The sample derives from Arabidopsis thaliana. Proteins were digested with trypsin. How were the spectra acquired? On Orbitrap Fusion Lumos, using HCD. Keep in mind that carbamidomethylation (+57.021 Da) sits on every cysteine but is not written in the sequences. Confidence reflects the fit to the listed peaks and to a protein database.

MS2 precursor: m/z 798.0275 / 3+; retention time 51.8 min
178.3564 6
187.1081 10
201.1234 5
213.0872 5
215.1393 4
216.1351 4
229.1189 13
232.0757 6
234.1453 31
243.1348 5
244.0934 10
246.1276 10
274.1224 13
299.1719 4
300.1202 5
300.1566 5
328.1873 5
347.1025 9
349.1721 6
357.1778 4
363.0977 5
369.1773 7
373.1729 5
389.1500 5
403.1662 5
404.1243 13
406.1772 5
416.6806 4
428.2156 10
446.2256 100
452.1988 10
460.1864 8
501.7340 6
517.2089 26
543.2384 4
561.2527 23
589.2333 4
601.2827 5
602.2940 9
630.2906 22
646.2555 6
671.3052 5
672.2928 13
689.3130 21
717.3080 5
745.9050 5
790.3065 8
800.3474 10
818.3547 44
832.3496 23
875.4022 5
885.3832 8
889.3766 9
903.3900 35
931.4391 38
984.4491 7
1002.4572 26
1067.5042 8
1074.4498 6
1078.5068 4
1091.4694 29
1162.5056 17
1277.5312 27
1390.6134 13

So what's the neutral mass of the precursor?
Neutral mass = 3 × (m/z − 1.00728) = 2391.061 Da.

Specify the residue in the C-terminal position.
Residue: lysine (K).

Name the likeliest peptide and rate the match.
LCDQISDAVLDACLEQDPDSK (0.99)

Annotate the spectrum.
234.1453,y_2 +SK
349.1721,y_3 +D
446.2256,y_4 +P
561.2527,y_5 +D
689.3130,y_6 +Q
818.3547,y_7 +E
931.4391,y_8 +L
1091.4694,y_9 +C
1162.5056,y_10 +A
1277.5312,y_11 +D
1390.6134,y_12 +L
274.1224,b_2 +LC
389.1500,b_3 +D
517.2089,b_4 +Q
630.2906,b_5 +I
832.3496,b_7 +SD
903.3900,b_8 +A
1002.4572,b_9 +V
216.1351,y_2-H2O
428.2156,y_4-H2O
543.2384,y_5-H2O
671.3052,y_6-H2O
800.3474,y_7-H2O
1074.4498,y_9-NH3
885.3832,b_8-H2O
984.4491,b_9-H2O
246.1276,a_2
602.2940,a_5
201.1234,int. IS
213.0872,int. DP
215.1393,int. LE-CO
229.1189,int. LD
232.0757,int. AC
243.1348,int. LE
244.0934,int. DQ
300.1202,int. PDS
300.1566,int. LDA
328.1873,int. VLD
347.1025,int. DAC
357.1778,int. DQI
373.1729,int. SDAV
403.1662,int. CLE
404.1243,int. CDQ
460.1864,int. LDAC